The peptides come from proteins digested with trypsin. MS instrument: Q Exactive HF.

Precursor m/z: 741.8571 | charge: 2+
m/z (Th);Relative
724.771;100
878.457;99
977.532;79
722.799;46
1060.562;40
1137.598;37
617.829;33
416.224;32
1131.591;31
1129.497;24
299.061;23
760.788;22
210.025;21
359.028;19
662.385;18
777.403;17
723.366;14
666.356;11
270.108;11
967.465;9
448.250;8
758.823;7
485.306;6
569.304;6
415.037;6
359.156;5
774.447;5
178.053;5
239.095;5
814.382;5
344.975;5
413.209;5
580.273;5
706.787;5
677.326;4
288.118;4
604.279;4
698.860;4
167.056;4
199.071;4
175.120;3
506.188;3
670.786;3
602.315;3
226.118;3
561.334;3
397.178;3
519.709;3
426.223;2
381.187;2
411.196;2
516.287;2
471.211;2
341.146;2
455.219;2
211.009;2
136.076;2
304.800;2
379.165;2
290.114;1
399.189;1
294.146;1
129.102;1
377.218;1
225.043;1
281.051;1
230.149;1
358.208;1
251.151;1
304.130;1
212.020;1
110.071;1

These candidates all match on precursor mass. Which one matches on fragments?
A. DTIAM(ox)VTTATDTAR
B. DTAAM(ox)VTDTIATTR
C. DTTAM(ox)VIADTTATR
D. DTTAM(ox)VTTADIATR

Best fit: B
The number of matched b and y ions is 1 for A, 11 for B, 2 for C and 1 for D.

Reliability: 99%
Fragment assignments: 175.120 = y1; 377.218 = y3; 448.250 = y4; 561.334 = y5; 662.385 = y6; 777.403 = y7; 878.457 = y8; 977.532 = y9; 288.118 = b3; 359.156 = b4; 506.188 = b5; 1060.562 = y10-CH4SO; 199.071 = b2-H2O; 270.108 = b3-H2O; 341.146 = b4-H2O; 290.114 = internal-AAM(ox)